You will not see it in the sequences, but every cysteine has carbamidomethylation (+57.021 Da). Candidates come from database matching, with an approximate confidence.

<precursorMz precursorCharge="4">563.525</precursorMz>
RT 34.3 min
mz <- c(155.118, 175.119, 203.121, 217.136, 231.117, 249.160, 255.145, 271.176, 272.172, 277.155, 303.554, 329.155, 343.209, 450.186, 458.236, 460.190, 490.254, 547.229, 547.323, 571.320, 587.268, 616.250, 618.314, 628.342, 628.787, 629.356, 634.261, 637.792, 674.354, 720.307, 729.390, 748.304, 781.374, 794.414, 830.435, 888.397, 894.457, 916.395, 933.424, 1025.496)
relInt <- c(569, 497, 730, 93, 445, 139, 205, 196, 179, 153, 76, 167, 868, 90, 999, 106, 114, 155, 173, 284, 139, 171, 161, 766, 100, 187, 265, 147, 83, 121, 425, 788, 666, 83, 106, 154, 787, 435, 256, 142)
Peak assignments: y1 (175.12) | y2 (272.17) | y3 (343.21) | y4 (458.24) | y5 (571.32) | y6 (628.34) | y7 (729.39) | y8 (830.44) | b3 (329.16) | b5 (547.23) | b6 (634.26) | b7 (748.30) | b9 (916.40) | b11++ (587.27) | b12++ (637.79) | y2-NH3 (255.15) | y5-H2O++ (277.16) | b6-H2O (616.25) | b9-NH3++ (450.19) | b12-H2O++ (628.79) | a7 (720.31) | a9 (888.40) | int. PAKETF (674.35)
Candidates, best first: {"RGDMSSNPAKETFTTGLDAPR": 0.99}
PTMs: none; Matched intensity: 60%; Species: Homo sapiens; Measured neutral mass: 2250.071 Da; Residues whose order the peaks leave open: R1-D3, M4-S5, P8-A9, K10-E11
Probable second peptide in the scan: VMIYQDEVK [z=2] - b2 (231.12) | y4 (490.25) | y5 (618.31) | y6 (781.37) | y7 (894.46) | y8 (1025.50)

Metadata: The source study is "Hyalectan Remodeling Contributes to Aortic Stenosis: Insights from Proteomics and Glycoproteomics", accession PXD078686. Material from Homo sapiens was analysed. Enzymatic digestion was performed using trypsin. Instrument and fragmentation method: Q Exactive HF, HCD.